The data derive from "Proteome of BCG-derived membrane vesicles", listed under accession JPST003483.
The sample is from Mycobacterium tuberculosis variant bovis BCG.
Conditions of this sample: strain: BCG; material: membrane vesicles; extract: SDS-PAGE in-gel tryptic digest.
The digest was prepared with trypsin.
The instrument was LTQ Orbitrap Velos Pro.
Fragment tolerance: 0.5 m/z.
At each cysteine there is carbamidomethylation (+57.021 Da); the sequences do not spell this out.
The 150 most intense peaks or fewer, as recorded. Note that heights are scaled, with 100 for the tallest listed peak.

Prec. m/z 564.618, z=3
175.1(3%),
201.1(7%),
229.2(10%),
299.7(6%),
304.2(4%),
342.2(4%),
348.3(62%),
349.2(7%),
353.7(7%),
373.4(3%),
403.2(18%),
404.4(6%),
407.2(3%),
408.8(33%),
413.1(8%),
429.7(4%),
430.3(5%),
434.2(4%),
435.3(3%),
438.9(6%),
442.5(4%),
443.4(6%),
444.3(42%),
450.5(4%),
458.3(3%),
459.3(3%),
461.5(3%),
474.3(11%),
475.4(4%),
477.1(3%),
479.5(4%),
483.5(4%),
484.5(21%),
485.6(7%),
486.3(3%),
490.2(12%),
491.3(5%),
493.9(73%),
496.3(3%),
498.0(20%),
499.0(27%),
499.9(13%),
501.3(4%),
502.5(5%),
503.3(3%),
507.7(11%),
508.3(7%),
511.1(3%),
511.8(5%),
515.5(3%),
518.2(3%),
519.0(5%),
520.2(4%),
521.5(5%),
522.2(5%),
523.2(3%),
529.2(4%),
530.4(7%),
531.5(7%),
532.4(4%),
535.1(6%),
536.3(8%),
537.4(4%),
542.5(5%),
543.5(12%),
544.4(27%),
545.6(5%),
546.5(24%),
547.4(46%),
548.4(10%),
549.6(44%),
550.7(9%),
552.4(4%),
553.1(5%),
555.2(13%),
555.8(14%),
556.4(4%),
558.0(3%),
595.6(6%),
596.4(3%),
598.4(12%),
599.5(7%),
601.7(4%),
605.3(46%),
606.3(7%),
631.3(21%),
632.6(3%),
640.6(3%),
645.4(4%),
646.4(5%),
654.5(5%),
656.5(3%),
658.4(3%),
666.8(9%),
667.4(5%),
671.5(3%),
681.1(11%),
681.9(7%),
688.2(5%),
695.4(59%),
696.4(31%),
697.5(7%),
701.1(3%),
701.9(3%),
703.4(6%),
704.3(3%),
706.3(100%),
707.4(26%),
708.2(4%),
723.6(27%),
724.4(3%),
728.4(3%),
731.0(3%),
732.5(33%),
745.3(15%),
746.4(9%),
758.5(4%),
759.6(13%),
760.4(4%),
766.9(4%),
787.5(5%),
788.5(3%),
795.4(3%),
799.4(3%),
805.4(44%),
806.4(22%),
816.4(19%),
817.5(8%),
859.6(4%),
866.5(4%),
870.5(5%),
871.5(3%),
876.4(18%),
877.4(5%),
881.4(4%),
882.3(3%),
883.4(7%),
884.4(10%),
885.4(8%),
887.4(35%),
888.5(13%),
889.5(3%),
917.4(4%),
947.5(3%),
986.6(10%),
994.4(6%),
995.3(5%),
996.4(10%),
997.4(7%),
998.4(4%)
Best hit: VELAAFNAAVTDWER
Confidence: 99%
PTMs: none | Molecular formula: C76H114N20O24 | Monoisotopic mass: 1690.8315 Da | Explained intensity: 44% | Protein: Glutamine synthetase (glnA4, A0A045IFV7) | Protein positions: 436-450 | Protein's organism: Mycobacterium tuberculosis
What each peak is: y5 (706.3) | b10++ (493.9) | y4 (605.3) | y6 (805.4) | b9++ (444.3) | b9 (887.4) | b8++ (408.8) | y13++ (732.5) | b11++ (544.4) | y5 isotope (707.4) | y6 isotope (806.4) | b6 (631.3) | b8 (816.4) | y6++ (403.2) | y7 (876.4) | b7 (745.3) | b14++ (759.6) | b9 isotope (888.5) | y3 (490.2) | y8++ (474.3) | b2 (229.2) | b10 (986.6) | y12-H2O++ (666.8) | b7 isotope (746.4) | b4 (413.1) | b8 isotope (817.5) | y4 isotope (606.3) | a2 (201.1) | y3 isotope (491.3) | y7 isotope (877.4) | b3 (342.2) | y2 (304.2) | y8 (947.5) | y1 (175.1)